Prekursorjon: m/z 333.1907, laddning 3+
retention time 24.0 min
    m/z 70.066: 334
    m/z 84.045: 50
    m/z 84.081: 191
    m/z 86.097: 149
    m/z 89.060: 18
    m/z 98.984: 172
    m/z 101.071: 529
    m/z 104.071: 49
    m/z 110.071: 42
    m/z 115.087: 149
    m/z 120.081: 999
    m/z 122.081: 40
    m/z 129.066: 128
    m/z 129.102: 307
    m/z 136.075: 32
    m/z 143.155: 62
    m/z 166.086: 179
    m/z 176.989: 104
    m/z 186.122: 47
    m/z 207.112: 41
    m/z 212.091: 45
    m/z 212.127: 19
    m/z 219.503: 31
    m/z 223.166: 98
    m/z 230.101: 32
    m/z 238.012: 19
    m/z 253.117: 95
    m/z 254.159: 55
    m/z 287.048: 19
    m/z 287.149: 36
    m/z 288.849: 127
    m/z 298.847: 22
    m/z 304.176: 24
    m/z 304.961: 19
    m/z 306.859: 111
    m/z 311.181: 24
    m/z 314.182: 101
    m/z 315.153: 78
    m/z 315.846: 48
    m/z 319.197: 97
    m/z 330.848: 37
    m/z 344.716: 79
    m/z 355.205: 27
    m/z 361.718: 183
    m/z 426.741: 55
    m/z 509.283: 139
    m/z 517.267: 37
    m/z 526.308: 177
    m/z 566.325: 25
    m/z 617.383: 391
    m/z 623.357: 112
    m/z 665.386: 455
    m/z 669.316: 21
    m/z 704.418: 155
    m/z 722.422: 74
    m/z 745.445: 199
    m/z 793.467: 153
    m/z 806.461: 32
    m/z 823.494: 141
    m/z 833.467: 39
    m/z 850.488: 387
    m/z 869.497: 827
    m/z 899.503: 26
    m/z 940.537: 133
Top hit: GAFRKGKSF
How sure: 99%
Other possibilities: n/a
Formula: C46H72N14O11 | Calculated mass: 996.5505 Da | Bond coverage: 6 of 8 | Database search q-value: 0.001 | Neutral mass: 996.550 Da | Order not shown by the fragments: K5-K7
Explained peaks:
| m/z | ion |
|---|---|
| 84.081 | imm K-NH3 |
| 101.071 | a2 |
| 120.081 | imm F |
| 129.066 | b2 |
| 166.086 | y1 |
| 186.122 | KG internal |
| 253.117 | y2 |
| 304.176 | FR internal |
| 314.182 | y8+++ |
| 361.718 | y6++ |
| 426.741 | y7-NH3++ |
| 566.325 | y5 |
| 704.418 | y6-H2O |
| 722.422 | y6 |
| 745.445 | b7 |
| 869.497 | y7 |
| 940.537 | y8 |

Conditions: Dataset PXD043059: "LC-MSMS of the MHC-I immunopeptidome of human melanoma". The sample derives from Homo sapiens. Conditions of this sample: extract: MHC class I immunoprecipitated peptides. The samples were not digested with a protease. Analysis was carried out on orbitrap.